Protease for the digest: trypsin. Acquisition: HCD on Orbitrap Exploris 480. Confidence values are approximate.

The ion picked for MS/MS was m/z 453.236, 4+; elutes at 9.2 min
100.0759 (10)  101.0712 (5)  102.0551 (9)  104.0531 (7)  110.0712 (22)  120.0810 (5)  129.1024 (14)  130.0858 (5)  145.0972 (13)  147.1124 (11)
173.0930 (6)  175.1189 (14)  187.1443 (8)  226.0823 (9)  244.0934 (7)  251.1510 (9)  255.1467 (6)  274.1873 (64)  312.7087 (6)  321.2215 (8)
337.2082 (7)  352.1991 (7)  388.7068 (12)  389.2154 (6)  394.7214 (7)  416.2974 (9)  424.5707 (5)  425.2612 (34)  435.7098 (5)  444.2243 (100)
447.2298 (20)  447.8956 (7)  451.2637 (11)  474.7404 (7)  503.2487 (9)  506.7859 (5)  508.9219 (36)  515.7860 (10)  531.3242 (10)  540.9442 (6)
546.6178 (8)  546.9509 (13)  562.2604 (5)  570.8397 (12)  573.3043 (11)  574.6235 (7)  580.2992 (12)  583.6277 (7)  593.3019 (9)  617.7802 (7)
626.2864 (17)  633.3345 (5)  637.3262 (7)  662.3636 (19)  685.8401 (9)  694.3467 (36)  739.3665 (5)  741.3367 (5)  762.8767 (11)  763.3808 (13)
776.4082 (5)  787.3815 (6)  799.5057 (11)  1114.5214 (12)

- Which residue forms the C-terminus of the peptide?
  R (arginine).

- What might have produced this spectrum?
  ATLHNQDEIDRKDVR 99%

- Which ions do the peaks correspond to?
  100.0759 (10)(?)  101.0712 (5)(immonium Q)  102.0551 (9)(immonium E)  104.0531 (7)(?)  110.0712 (22)(immonium H)  120.0810 (5)(?)  129.1024 (14)(?)  130.0858 (5)(?)  145.0972 (13)(a2)  147.1124 (11)(?)
173.0930 (6)(b2)  175.1189 (14)(y1)  187.1443 (8)(?)  226.0823 (9)(?)  244.0934 (7)(?)  251.1510 (9)(?)  255.1467 (6)(?)  274.1873 (64)(y2)  312.7087 (6)(?)  321.2215 (8)(?)
337.2082 (7)(y5²⁺)  352.1991 (7)(int(TLH))  388.7068 (12)(?)  389.2154 (6)(y3)  394.7214 (7)(y6²⁺)  416.2974 (9)(?)  424.5707 (5)(?)  425.2612 (34)(?)  435.7098 (5)(?)  444.2243 (100)(?)
447.2298 (20)(?)  447.8956 (7)(?)  451.2637 (11)(y7²⁺)  474.7404 (7)(?)  503.2487 (9)(?)  506.7859 (5)(y8-H2O²⁺)  508.9219 (36)(y12³⁺)  515.7860 (10)(y8²⁺)  531.3242 (10)(?)  540.9442 (6)(?)
546.6178 (8)(y13³⁺)  546.9509 (13)(y13³⁺ 13C)  562.2604 (5)(?)  570.8397 (12)(?)  573.3043 (11)(y9²⁺)  574.6235 (7)(?)  580.2992 (12)(y14³⁺)  583.6277 (7)(?)  593.3019 (9)(?)  617.7802 (7)(?)
626.2864 (17)(?)  633.3345 (5)(?)  637.3262 (7)(y10²⁺)  662.3636 (19)(?)  685.8401 (9)(y11-NH3²⁺)  694.3467 (36)(y11²⁺)  739.3665 (5)(?)  741.3367 (5)(?)  762.8767 (11)(y12²⁺)  763.3808 (13)(y12²⁺ 13C)
776.4082 (5)(?)  787.3815 (6)(?)  799.5057 (11)(?)  1114.5214 (12)(?)

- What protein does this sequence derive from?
  DNA ligase (ligA, B2UL69), residues 401 to 415.